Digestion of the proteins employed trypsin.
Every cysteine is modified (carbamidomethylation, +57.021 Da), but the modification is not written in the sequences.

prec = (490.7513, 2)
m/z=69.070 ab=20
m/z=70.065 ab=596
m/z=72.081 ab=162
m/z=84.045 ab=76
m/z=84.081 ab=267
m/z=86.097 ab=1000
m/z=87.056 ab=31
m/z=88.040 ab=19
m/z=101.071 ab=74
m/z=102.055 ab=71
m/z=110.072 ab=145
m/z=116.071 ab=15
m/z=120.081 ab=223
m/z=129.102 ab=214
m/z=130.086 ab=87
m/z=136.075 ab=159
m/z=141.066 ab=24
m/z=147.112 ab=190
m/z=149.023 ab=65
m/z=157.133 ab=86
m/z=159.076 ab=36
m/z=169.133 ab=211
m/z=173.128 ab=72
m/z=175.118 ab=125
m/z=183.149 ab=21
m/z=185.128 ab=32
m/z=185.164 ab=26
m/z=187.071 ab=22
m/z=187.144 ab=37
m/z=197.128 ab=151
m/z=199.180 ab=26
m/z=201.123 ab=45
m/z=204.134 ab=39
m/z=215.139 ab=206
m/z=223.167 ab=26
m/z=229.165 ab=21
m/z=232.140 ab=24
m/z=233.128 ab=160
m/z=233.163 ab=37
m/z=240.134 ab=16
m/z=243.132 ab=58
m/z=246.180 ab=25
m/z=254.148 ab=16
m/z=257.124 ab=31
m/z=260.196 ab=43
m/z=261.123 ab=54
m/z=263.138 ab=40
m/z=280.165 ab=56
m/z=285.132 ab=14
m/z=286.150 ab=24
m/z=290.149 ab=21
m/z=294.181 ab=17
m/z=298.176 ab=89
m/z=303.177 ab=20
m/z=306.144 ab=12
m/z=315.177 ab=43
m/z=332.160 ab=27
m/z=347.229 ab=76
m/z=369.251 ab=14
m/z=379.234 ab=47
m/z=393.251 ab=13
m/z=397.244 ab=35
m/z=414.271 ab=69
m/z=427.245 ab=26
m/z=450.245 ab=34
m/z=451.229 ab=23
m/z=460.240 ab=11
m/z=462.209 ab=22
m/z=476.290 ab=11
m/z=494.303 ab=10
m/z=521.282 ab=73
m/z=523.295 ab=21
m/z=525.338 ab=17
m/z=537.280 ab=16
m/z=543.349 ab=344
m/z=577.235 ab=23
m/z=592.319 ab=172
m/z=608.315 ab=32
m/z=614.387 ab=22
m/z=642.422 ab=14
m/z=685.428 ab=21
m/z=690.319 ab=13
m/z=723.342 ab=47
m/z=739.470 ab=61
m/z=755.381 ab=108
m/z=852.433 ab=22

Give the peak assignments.
y1 175.12 | y2 232.14 | y3 303.18 | y4 450.25 | y5 521.28 | y6 592.32 | y7 755.38 | y8 852.43 | y3-NH3 286.15 | a2 101.07 | int AAF 290.15 | int YAA 306.14 | int APY 332.16 | imm(P) 70.07 | imm(F) 120.08 | imm(Y) 136.08

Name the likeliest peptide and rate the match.
GAPYAAFAGR
Estimated probability: 99%

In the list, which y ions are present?
y1, y2, y3, y4, y5, y6, y7 and y8.

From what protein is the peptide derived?
Putative membrane associated progesterone receptor (G4V9R2), residues 100 to 109.

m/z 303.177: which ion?
At m/z 303.177 the ion is y3, which denotes the last 3 residues (AGR), charge 1+.